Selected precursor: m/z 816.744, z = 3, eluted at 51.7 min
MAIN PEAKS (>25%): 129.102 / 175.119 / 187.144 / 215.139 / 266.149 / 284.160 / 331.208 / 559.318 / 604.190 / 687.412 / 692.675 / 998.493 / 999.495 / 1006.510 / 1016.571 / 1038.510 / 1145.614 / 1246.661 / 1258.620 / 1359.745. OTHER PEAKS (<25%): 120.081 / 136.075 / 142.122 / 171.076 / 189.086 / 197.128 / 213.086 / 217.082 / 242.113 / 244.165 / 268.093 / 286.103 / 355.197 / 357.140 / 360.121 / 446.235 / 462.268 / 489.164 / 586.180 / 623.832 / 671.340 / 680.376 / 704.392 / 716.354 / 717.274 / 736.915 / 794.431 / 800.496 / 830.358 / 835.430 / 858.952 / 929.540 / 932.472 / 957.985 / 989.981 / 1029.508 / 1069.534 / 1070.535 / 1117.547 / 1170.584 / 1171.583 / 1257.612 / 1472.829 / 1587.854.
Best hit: ITSAPDM[Oxidation]EDILTESEIKLDGVR
Estimated confidence: 0.99
Molecular formula: C103H174N26O40S; Calculated monoisotopic mass: 2447.2101 Da; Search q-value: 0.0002; Organism: Homo sapiens; Observed mass: 2447.210 Da; Residues whose order the peaks leave open: I1-T2, G20-V21
Assignments:
171.076 int TS-H2O
175.119 y1
187.144 a2
189.086 int TS
197.128 b2-H2O
213.086 int PD
215.139 b2
217.082 int ES
284.160 b3-H2O
331.208 y3
355.197 b4-H2O
360.121 int PDM[Oxidation]
446.235 y4
489.164 int PDM[Oxidation]E
559.318 y5
604.190 int PDM[Oxidation]ED
623.832 y11²⁺
680.376 y12²⁺
687.412 y6
716.354 y19³⁺
717.274 int PDM[Oxidation]EDI
736.915 y13²⁺
794.431 y14²⁺
800.496 y7
858.952 y15²⁺
929.540 y8
932.472 y16²⁺
957.985 y17-CH4SO²⁺
989.981 y17²⁺
1006.510 y18-CH4SO²⁺
1016.571 y9
1029.508 y18-H2O²⁺
1038.510 y18²⁺
1117.547 y20²⁺
1145.614 y10
1246.661 y11
1359.745 y12
1472.829 y13
1587.854 y14

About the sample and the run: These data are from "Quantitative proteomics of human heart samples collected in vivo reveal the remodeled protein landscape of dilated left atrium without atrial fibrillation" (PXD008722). The sample was obtained from Homo sapiens. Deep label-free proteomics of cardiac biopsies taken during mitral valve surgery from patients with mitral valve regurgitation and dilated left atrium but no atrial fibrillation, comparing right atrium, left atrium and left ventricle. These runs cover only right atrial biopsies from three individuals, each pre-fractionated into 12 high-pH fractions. The sample: material: right atrium biopsy; clinical group: mitral valve regurgitation; fraction: 11. Digestion of the proteins employed trypsin. Spectra were recorded on Q Exactive using HCD fragmentation.